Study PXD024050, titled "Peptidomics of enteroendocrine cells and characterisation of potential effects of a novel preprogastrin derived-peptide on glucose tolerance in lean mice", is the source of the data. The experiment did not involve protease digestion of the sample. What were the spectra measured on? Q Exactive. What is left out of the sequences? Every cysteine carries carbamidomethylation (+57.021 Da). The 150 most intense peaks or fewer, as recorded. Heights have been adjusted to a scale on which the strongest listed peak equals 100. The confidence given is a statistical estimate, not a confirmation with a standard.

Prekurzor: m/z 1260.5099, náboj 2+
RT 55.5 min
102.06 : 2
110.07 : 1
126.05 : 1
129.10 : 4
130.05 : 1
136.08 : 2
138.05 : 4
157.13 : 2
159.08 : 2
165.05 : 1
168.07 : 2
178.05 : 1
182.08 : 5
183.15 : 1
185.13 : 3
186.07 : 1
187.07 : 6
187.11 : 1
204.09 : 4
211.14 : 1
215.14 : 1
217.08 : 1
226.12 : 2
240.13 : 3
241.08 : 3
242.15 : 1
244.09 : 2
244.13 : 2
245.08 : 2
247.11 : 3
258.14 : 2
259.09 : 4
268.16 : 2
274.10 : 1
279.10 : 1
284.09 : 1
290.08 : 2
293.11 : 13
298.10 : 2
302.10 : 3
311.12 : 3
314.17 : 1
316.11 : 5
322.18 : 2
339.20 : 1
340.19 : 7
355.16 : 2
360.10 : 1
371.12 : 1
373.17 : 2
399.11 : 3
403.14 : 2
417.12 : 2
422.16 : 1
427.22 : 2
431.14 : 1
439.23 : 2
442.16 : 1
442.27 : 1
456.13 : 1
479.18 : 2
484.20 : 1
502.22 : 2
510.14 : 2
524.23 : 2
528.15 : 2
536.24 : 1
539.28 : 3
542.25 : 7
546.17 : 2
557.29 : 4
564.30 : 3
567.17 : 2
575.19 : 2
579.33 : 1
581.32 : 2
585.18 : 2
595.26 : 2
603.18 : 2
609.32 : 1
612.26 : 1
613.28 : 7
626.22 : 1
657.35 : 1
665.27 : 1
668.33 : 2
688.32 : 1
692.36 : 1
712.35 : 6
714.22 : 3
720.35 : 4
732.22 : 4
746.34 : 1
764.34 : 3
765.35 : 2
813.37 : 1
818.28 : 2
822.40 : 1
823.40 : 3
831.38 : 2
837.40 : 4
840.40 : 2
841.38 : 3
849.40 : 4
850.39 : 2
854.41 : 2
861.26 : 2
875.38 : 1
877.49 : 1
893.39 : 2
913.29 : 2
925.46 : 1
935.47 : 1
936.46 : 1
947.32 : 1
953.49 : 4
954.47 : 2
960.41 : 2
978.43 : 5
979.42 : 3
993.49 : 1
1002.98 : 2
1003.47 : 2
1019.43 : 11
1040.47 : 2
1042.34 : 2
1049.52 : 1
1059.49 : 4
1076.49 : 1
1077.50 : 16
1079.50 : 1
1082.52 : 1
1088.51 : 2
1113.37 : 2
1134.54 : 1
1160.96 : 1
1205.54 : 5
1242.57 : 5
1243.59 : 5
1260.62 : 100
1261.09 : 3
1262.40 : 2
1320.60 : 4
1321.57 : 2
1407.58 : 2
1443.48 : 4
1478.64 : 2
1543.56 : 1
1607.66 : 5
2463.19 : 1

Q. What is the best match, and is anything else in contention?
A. ALEKDYEEVGADSAEGDDEGEEY - 0.99

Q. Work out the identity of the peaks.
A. y1 = 182.08, y2 = 311.12, y5 = 626.22, y8 = 913.29, y9 = 1042.34, y10 = 1113.37, y14 = 1443.48, b2 = 185.13, b3 = 314.17, b4 = 442.27, b5 = 557.29, b6 = 720.35, b7 = 849.40, b8 = 978.43, b9 = 1077.50, b10 = 1134.54, b11 = 1205.54, b12 = 1320.60, b14 = 1478.64, y2-H2O = 293.11, y3-H2O = 422.16, y4-H2O = 479.18, b5-H2O = 539.28, b7-H2O = 831.38, b8-H2O = 960.41, b9-H2O = 1059.49, b22-H2O++ = 1160.96, a2 = 157.13, a6 = 692.36, int. GAD = 244.09, int. ADS = 274.10, int. EGD-H2O = 284.09, int. EGE-H2O = 298.10, int. EGD = 302.10, int. EGE = 316.11, int. EKD-H2O = 355.16, int. DDE = 360.10, int. EKD = 373.17, int. DSAE = 403.14, int. EGDD = 417.12, int. DEGE = 431.14, int. EKDY = 536.24, Imm-E = 102.06, Imm-Y = 136.08

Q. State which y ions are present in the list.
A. y1, y2, y5, y8, y9, y10 and y14.

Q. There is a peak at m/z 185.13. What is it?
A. The ion at m/z 185.13 is b2, corresponding to the first 2 residues (AL), charge 1+.

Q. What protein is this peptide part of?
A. Tubulin alpha-1C chain (Tuba1c, P68373), residues 427 to 449.

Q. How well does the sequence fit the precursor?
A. Theory gives m/z 1260.5065; the error is then +2.7 ppm.